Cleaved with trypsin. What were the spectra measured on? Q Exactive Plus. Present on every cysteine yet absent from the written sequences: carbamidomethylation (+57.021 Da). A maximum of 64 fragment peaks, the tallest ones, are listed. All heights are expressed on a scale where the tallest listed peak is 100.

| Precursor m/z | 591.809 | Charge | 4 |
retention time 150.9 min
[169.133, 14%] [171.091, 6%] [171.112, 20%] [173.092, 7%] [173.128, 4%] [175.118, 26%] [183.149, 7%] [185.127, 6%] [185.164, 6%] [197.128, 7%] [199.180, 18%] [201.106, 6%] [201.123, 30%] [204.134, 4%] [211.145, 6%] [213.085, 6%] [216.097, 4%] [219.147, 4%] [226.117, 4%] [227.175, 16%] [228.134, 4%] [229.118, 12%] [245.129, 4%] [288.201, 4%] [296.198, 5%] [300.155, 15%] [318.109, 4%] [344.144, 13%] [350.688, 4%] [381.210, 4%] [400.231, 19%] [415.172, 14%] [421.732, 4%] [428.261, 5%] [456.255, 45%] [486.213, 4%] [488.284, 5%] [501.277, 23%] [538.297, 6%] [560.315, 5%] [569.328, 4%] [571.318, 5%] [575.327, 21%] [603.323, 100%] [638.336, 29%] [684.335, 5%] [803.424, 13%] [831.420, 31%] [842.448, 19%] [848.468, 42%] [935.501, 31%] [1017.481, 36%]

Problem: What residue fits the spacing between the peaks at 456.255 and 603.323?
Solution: Taking the difference yields 147.068, in agreement with phenylalanine (F), residue mass 147.068.

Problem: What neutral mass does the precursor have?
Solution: The value is 2363.207 Da, the product of (m/z − 1.00728) and 4.

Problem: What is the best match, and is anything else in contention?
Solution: RGIEFPMADLDALSPIHTPQR
Match confidence: 0.99

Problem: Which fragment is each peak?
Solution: 171.11 -> internal GI, 173.13 -> internal LS-CO, 175.12 -> y1+, 183.15 -> internal PI-CO, 185.13 -> internal AL, 201.12 -> internal LS, 211.15 -> internal PI, 226.12 -> internal PQ, 229.12 -> internal DL, 245.13 -> internal FP, 300.16 -> internal GIE, 318.11 -> internal MAD, 344.14 -> internal DLD, 350.69 -> b6++, 400.23 -> y3+, 428.26 -> a4+, 456.26 -> b4+, 501.28 -> y4+, 560.32 -> y10++, 575.33 -> a5+, 603.32 -> b5+, 638.34 -> y5+, 803.42 -> a7+, 831.42 -> b7+, 848.47 -> y7+, 935.50 -> y8+, 1017.48 -> b9+

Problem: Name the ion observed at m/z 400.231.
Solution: m/z 400.231 is assigned as y3+, that is, the last 3 residues (PQR), charge 1+.

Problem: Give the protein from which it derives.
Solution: TOM1-like protein 2 (Tom1l2, Q5SRX1), residues 147 to 167.

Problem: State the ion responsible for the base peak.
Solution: The peak at m/z 603.323 is the ion b5+, which here means the first 5 residues (RGIEF), charge 1+.

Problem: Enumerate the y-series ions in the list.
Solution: y1, y3, y4, y5, y7, y8 and y10.